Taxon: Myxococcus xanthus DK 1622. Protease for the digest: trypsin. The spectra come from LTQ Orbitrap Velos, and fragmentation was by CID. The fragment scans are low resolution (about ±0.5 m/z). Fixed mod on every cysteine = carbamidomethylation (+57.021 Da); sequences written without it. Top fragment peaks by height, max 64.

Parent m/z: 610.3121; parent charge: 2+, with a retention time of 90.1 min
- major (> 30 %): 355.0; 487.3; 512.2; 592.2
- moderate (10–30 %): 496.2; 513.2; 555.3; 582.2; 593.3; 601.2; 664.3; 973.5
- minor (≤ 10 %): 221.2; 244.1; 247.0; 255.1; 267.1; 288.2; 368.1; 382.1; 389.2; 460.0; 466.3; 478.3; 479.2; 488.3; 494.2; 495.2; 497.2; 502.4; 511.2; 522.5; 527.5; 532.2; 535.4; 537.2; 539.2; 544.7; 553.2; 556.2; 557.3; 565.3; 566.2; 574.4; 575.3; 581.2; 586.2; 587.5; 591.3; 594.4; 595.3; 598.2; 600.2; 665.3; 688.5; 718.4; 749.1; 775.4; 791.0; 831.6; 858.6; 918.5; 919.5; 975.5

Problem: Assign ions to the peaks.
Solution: y2 at 288.2; y3 at 389.2; y4 at 502.4; y5 at 688.5; y6 at 775.4; y8 at 973.5; y8++ at 487.3; b2 at 247.0; b5 at 532.2; b6 at 718.4; y8-H2O++ at 478.3; precursor-H2O++ at 601.2

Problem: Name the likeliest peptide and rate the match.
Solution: MDPTSWLTLR (prob. 99%)

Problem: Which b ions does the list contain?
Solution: b2, b5 and b6.

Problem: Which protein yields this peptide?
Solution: TonB dependent receptor (MXAN_1316, Q1DCQ0), residues 434 to 443.